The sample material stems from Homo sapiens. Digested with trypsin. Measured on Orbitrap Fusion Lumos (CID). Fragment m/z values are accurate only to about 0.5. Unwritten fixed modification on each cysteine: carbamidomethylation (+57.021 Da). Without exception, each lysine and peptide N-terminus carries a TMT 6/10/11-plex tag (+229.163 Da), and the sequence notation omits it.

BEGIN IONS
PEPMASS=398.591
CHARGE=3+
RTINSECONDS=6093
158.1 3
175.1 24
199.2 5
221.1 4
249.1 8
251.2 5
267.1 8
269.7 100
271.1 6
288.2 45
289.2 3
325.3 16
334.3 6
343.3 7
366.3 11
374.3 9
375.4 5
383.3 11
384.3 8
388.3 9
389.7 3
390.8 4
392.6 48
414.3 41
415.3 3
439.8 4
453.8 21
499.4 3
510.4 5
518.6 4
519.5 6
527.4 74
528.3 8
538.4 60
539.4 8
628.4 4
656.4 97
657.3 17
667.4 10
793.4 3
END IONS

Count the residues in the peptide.
8 residues long.

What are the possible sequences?
LALEHLLR, 99%

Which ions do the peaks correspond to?
175.1 (y1), 288.2 (y2), 538.4 (y4), 269.7 (y4++), 667.4 (y5), 334.3 (y5++), 390.8 (y6++), 343.3 (b1), 414.3 (b2), 527.4 (b3), 656.4 (b4), 793.4 (b5), 453.8 (b6++), 158.1 (y1-NH3), 383.3 (y3-H2O), 325.3 (y5-H2O++), 388.3 (b5-H2O++), 499.4 (a3), 392.6 (parent-H2O+++), 415.3 (b2 M+1), 528.3 (b3 M+1), 539.4 (y4 M+1), 657.3 (b4 M+1)